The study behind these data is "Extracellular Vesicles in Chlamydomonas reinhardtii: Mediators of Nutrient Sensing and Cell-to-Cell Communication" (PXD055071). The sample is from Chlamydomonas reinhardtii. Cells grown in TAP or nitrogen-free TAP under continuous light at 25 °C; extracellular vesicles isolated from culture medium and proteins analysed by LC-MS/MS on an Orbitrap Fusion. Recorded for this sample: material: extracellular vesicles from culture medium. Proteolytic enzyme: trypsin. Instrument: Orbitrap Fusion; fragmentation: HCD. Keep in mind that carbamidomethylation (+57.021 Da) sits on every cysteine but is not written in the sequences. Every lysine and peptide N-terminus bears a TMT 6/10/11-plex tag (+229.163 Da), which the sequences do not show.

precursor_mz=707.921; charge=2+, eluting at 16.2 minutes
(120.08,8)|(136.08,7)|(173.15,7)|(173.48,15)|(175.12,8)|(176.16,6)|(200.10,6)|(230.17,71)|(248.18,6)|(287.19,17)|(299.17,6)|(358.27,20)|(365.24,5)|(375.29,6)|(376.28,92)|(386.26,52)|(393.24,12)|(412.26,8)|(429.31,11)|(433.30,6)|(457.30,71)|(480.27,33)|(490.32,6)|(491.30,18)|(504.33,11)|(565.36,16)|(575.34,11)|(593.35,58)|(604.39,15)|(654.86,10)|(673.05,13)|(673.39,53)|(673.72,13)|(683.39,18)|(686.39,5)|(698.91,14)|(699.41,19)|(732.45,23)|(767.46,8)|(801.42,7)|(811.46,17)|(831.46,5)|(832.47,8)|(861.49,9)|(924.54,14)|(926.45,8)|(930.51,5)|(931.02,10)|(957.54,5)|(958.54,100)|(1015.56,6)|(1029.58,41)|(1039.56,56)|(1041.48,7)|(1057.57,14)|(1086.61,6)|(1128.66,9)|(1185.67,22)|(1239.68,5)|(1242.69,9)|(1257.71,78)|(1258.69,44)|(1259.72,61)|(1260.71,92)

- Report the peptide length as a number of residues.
  9 amino acid residues.

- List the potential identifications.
  GVAPEQLDK (99%)

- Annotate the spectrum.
  376.28 is y1; 491.30 is y2; 604.39 is y3; 732.45 is y4; 861.49 is y5; 958.54 is y6; 1029.58 is y7; 1128.66 is y8; 287.19 is b1; 386.26 is b2; 457.30 is b3; 683.39 is b5; 811.46 is b6; 924.54 is b7; 1039.56 is b8; 358.27 is a2; 429.31 is a3; 698.91 is prec-18(2+); 699.41 is prec-17(2+); 230.17 is cleaved tag

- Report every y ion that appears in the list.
  y1, y2, y3, y4, y5, y6, y7 and y8.

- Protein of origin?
  Galactokinase (CHLRE_17g732300v5, A0A2K3CR25), residues 189 to 197.

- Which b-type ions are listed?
  b1, b2, b3, b5, b6, b7 and b8.

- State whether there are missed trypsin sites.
  None present.